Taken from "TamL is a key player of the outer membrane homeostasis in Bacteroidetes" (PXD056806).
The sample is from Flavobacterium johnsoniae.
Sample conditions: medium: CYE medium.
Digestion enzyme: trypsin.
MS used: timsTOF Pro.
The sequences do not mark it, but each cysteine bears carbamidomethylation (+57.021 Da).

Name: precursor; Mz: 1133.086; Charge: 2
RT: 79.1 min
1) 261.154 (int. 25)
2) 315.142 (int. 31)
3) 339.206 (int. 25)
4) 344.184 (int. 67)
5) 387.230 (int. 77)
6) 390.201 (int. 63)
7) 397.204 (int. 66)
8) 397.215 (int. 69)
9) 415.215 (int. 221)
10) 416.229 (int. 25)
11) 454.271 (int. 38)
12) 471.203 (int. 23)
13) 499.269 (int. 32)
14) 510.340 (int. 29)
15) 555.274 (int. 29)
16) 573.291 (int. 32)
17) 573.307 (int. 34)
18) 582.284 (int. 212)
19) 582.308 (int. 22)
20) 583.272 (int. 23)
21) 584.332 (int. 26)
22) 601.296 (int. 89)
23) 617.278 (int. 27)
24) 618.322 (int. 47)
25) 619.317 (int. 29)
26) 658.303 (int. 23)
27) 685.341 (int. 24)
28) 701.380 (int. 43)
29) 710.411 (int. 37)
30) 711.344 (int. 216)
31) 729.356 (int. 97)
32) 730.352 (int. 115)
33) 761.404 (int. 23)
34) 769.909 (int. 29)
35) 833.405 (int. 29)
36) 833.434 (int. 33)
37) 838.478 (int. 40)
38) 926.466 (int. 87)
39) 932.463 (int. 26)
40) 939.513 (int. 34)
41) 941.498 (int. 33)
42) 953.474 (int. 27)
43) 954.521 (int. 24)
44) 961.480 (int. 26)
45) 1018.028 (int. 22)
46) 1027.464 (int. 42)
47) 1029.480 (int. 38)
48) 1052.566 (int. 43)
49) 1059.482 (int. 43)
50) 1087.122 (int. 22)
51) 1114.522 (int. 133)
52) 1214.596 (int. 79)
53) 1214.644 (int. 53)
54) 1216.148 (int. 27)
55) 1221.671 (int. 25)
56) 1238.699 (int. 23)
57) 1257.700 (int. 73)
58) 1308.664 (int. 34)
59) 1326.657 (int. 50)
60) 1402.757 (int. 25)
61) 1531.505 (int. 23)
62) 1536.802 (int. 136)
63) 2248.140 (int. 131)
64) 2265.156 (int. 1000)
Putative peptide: ETLAWQPIIVSGGTQFFENK 0.99
Molecular formula: C105H157N25O31
Calculated mass: 2264.1477 Da
Intensity explained: 55%
Bond coverage: 11 of 19
Protein: LPS-assembly protein LptD central domain-containing protein (SAMN05444388_10256, A0A1M5IDV9)
Organism: Flavobacterium johnsoniae
Neutral mass: 2264.157 Da
Order not shown by the fragments: E1-T2, P7-I8, G12-F17, N19-K20
Fragment ions: [(2265.156, "precursor"), (415.215, "b4"), (711.344, "b6-H2O"), (1536.802, "y14"), (1114.522, "y10"), (729.356, "b6"), (601.296, "b5"), (344.184, "b3"), (397.204, "b4-H2O"), (390.201, "y3"), (1326.657, "y12"), (1052.566, "b9"), (1027.464, "y9"), (1308.664, "y12-H2O"), (961.480, "y17++"), (261.154, "y2"), (1221.671, "b11-NH3"), (1238.699, "b11"), (1018.028, "y18++")]